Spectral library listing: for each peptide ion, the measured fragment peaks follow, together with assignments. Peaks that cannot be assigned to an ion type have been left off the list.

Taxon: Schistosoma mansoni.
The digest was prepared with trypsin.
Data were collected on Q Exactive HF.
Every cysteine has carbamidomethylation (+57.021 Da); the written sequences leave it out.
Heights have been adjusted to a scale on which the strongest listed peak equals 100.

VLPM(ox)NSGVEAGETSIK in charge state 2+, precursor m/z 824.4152
* 129.101 (29%) y1-H2O
* 130.086 (11%) y1-NH3
* 147.112 (28%) y1
* 213.160 (5%) b2
* 245.095 (48%) internal PM(ox)
* 260.197 (6%) y2
* 347.230 (6%) y3
* 359.138 (12%) internal PM(ox)N
* 446.172 (6%) internal PM(ox)NS
* 448.276 (16%) y4
* 634.338 (16%) y6
* 705.377 (28%) y7
* 718.341 (12%) y14++
* 834.418 (74%) y8
* 933.480 (11%) y9
* 990.510 (73%) y10
* 1059.524 (11%) y11-H2O
* 1077.538 (37%) y11
* 1191.582 (100%) y12
* 1338.607 (15%) y13
Certainty: 0.99

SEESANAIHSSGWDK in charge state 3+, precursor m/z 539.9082
* 129.102 (81%) y1-H2O
* 130.086 (53%) y1-NH3
* 147.113 (57%) y1
* 159.091 (7%) Imm-W
* 189.087 (100%) a2
* 199.071 (8%) b2-H2O
* 217.081 (64%) b2
* 262.140 (41%) y2
* 592.271 (17%) y5
* 679.305 (45%) y6
* 816.362 (63%) y7
* 929.447 (14%) y8
Certainty: 0.99